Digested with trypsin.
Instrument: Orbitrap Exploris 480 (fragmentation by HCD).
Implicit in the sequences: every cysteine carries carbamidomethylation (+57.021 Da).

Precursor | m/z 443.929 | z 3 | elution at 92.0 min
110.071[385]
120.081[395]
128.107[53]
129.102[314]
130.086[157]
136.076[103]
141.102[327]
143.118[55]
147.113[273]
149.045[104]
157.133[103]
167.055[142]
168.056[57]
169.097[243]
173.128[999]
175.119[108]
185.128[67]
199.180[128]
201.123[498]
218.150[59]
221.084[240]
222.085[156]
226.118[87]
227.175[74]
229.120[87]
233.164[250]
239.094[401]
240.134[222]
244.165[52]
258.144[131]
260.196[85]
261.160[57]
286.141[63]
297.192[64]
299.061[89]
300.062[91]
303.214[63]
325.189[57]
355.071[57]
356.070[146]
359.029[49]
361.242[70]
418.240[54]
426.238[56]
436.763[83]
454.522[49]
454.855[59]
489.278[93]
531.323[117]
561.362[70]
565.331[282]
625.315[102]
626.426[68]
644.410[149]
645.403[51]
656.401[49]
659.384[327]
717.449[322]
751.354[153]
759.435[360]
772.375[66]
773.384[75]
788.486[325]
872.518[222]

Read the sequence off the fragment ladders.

The precursor m/z of 443.929 at charge 3+ translates to a neutral mass of 1328.765 Da.

y ladder as read from the C-terminus, with water plus a proton (19.018) as the base:
y1 147.113: +128.095 = K
y2 303.214: +156.101 = R
y3 418.240: +115.026 = D
y4 531.323: +113.083 = L/I
y5 644.410: +113.087 = L/I
y6 759.435: +115.025 = D
y7 872.518: +113.083 = L/I
Last y ion to MH+: 457.25 = a stretch of undetermined residues

From the N-terminus, the b series, with one proton (1.007) as its origin:
b2 201.123: +200.116 = maybe L/I + S, or T + V; order not shown
b3 258.144: +57.021 = G

From b 258.144, y 872.518 and the neutral mass: 200.12 = maybe L/I + S, or T + V; order not shown

These steps get as far as <gap 200.116>G<gap 200.12>LDLLDRK, leaving the gaps open. L is written for L/I.

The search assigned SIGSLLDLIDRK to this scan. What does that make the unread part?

200.116 = SI (calculated 200.116)
200.12 = SL (calculated 200.116)
Peptide mass: 1328.766 Da (calculated).

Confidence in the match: very strong
What each peak is: 129.102 (y1-H2O), 130.086 (y1-NH3), 147.113 (y1), 173.128 (a2), 201.123 (b2), 240.134 (b3-H2O), 258.144 (b3), 303.214 (y2), 418.240 (y3), 436.763 (y7²⁺), 531.323 (y4), 565.331 (y10²⁺), 644.410 (y5), 759.435 (y6), 872.518 (y7)